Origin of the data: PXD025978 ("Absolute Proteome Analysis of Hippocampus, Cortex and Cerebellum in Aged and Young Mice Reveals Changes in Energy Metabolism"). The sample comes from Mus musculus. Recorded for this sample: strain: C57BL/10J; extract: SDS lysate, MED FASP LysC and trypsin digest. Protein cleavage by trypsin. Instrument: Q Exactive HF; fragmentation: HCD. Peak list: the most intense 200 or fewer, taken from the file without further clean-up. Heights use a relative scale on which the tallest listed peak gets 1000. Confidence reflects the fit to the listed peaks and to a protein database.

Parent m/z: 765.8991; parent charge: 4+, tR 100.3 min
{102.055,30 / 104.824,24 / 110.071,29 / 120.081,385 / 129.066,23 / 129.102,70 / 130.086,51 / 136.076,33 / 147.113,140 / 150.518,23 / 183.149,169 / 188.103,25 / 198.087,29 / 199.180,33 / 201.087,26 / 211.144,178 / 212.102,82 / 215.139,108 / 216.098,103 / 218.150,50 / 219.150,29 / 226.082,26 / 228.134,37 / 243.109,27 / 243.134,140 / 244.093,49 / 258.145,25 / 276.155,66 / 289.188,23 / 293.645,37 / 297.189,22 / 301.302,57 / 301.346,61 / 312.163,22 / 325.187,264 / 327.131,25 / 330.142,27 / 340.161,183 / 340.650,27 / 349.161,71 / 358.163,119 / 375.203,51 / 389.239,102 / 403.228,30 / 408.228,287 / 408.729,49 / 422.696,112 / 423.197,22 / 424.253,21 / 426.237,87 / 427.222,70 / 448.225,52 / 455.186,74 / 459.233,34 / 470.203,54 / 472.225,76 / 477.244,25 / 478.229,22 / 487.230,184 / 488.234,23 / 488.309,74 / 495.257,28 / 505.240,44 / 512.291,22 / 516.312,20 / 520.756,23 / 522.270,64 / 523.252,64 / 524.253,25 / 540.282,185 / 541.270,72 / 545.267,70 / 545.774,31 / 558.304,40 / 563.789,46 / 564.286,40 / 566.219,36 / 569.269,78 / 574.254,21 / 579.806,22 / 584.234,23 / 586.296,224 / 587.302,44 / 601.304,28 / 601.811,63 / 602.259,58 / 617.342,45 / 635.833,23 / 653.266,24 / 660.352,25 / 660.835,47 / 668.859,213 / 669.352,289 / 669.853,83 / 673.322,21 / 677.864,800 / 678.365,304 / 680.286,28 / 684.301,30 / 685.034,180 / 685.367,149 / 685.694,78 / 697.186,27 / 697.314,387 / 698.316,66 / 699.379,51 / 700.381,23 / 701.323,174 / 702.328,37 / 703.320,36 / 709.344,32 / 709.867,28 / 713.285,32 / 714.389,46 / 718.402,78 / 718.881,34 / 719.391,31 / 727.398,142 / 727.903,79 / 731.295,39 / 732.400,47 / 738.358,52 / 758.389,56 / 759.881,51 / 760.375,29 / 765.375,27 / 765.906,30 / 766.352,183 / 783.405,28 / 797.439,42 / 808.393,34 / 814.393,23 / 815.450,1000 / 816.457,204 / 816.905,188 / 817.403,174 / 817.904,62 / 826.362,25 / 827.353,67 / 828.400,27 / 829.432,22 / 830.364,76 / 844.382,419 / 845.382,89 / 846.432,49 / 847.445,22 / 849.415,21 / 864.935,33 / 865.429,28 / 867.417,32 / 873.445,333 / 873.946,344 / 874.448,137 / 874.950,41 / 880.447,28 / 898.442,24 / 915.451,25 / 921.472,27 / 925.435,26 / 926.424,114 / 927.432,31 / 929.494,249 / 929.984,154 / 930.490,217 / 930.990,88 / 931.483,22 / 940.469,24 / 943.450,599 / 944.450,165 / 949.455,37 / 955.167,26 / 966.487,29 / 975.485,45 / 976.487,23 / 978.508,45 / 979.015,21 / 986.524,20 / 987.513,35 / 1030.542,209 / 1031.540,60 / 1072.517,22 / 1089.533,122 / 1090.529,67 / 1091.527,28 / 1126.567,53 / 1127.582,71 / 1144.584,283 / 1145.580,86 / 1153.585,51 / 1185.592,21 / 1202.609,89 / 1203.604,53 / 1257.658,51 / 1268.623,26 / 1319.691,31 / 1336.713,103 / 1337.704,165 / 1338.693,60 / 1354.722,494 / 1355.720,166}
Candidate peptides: {"EAVRYINENLIINTDELGRDCLINAAK": 0.90}
Mods: none; Explained intensity: 18%; From protein: T-complex protein 1 subunit alpha (Tcp1, P11983); Species: Mus musculus; Order taken from the database: E1-A2, V3-I6, T14-L22
Peaks accounted for:
a1+: 102.055
y1-H2O+: 129.102
y1-NH3+: 130.086
Imm-Y: 136.076
y1+: 147.113
b2+: 201.087
y2+: 218.150
y3+: 289.188
y4+: 403.228
y5+: 516.312
y10-NH3++: 522.270
b9++: 545.267
b9++ M+1: 545.774
b5-H2O+: 601.304
b10++: 601.811
b6-H2O+: 714.389
b6+: 732.400
y14++: 759.881
y15-NH3++: 808.393
y15++: 816.905
y15++ M+1: 817.403
y15++ M+2: 817.904
b7+: 846.432
y16-NH3++: 864.935
y16-NH3++ M+1: 865.429
y16++: 873.445
y16++ M+1: 873.946
y16++ M+2: 874.448
y16++ M+3: 874.950
y17-NH3++: 921.472
y17++: 929.984
y17++ M+1: 930.490
y17++ M+2: 930.990
b8+: 975.485
b8+ M+1: 976.487
y18++: 986.524
b9-NH3+: 1072.517
b9+: 1089.533
b9+ M+1: 1090.529
b9+ M+2: 1091.527
b10-NH3+: 1185.592
b10+: 1202.609
b10+ M+1: 1203.604